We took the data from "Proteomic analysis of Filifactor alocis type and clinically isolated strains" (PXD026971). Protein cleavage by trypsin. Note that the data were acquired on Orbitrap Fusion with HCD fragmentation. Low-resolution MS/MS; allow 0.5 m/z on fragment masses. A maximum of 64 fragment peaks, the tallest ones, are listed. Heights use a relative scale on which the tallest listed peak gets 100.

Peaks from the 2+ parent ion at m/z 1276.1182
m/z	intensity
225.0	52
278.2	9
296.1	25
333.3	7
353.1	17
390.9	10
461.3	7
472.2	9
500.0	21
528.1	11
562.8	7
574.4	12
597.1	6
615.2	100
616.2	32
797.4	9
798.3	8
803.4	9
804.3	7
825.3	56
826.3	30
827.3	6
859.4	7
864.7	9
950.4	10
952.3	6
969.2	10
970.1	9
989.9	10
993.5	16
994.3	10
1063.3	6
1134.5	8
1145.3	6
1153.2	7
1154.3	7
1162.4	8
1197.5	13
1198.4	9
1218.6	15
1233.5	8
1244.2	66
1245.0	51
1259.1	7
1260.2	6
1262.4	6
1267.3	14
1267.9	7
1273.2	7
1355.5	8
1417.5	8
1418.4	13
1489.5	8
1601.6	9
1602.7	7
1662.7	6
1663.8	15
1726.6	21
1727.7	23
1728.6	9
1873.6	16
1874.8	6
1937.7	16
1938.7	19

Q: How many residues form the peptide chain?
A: It has 24 residues.

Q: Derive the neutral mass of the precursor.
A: Using (m/z − 1.00728) × 2, the mass is 2550.222 Da.

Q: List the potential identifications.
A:
1. SHAGFDPLPAGFGYAIM[Oxidation]NDIQSVK - 0.99

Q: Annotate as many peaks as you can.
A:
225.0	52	b2
278.2	9	unassigned
296.1	25	b3
333.3	7	unassigned
353.1	17	b4
390.9	10	unassigned
461.3	7	y4
472.2	9	a5
500.0	21	b5
528.1	11	unassigned
562.8	7	unassigned
574.4	12	y5
597.1	6	b6-H2O
615.2	100	b6
616.2	32	b6 13C
797.4	9	a8
798.3	8	unassigned
803.4	9	y7
804.3	7	unassigned
825.3	56	b8
826.3	30	b8 13C
827.3	6	unassigned
859.4	7	unassigned
864.7	9	unassigned
950.4	10	y8
952.3	6	unassigned
969.2	10	y18++
970.1	9	unassigned
989.9	10	unassigned
993.5	16	b10
994.3	10	b10 13C
1063.3	6	y9
1134.5	8	y10
1145.3	6	unassigned
1153.2	7	unassigned
1154.3	7	unassigned
1162.4	8	unassigned
1197.5	13	b12
1198.4	9	b12 13C
1218.6	15	unassigned
1233.5	8	unassigned
1244.2	66	unassigned
1245.0	51	unassigned
1259.1	7	unassigned
1260.2	6	unassigned
1262.4	6	unassigned
1267.3	14	precursor-H2O++
1267.9	7	unassigned
1273.2	7	unassigned
1355.5	8	unassigned
1417.5	8	b14
1418.4	13	unassigned
1489.5	8	unassigned
1601.6	9	b16
1602.7	7	b16 13C
1662.7	6	unassigned
1663.8	15	unassigned
1726.6	21	y16
1727.7	23	y16 13C
1728.6	9	unassigned
1873.6	16	unassigned
1874.8	6	unassigned
1937.7	16	unassigned
1938.7	19	unassigned

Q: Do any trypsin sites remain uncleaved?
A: There are none.